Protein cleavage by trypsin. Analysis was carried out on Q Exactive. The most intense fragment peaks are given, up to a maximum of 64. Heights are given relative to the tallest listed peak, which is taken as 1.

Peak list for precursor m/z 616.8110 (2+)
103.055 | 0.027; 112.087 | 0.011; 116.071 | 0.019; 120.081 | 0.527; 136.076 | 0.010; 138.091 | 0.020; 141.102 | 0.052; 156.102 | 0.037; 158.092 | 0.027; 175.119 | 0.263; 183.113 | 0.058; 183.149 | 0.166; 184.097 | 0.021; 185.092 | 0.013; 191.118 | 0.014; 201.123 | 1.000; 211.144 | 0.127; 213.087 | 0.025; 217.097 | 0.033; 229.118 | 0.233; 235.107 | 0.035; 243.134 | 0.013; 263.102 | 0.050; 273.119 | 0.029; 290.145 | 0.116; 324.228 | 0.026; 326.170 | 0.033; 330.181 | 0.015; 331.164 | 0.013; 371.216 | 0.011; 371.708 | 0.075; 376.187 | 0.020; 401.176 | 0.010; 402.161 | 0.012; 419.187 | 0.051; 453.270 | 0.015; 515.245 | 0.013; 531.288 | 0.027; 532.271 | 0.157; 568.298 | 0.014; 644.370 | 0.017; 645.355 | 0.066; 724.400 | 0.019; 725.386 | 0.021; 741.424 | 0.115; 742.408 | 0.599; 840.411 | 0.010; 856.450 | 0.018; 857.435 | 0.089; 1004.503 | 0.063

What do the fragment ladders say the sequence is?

For the precursor at m/z 616.8110 in charge state 2+, the neutral mass is 1231.607 Da.

From a start of water plus a proton (19.018), the y ions read from the C-terminal end:
y1 175.119: +156.101 = R
y2 290.145: +115.026 = D
y3 419.187: +129.042 = a gap consistent with E
y4 532.271: +113.084 = L/I
y5 645.355: +113.084 = L/I
y6 742.408: +97.053 = P
y7 857.435: +115.027 = D
y8 1004.503: +147.068 = F
Mass difference, last y ion to MH+: 228.11 = a gap consistent with D + L/I, or E + V, or M + P

b series read N-terminus first; origin at a proton (1.007):
b2 229.118: +228.111 = a gap consistent with D + L/I, or E + V, or M + P
b3 376.187: +147.069 = F

Result: [gap 228.111]FDPLL[gap 129.042]DR, incomplete where a mass is shown. L stands for leucine or isoleucine, which have the same mass.

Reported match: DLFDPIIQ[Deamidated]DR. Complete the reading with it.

228.111: DL, 228.111 by calculation
129.042: Q[Deamidated], 129.043 by calculation
The whole peptide comes to 1231.608 Da, against 1231.607 measured.

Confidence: 99%
What each peak is: immonium R-NH3 at 112.087, immonium F at 120.081, y1-NH3 at 158.092, y1 at 175.119, internal-PI-CO at 183.149, internal-DP-CO at 185.092, a2 at 201.123, internal-PI at 211.144, internal-DP at 213.087, b2 at 229.118, internal-FD-CO at 235.107, internal-IQ[Deamidated] at 243.134, internal-FD at 263.102, y2-NH3 at 273.119, y2 at 290.145, internal-PII at 324.228, internal-DPI at 326.170, y6^2 at 371.708, b3 at 376.187, y3-H2O at 401.176, y3-NH3 at 402.161, y3 at 419.187, internal-PIIQ[Deamidated] at 453.270, y4-NH3 at 515.245, y4 at 532.271, internal-PIIQ[Deamidated]D at 568.298, y5 at 645.355, y6-H2O at 724.400, y6-NH3 at 725.386, y6 at 742.408, y7-NH3 at 840.411, y7 at 857.435, y8 at 1004.503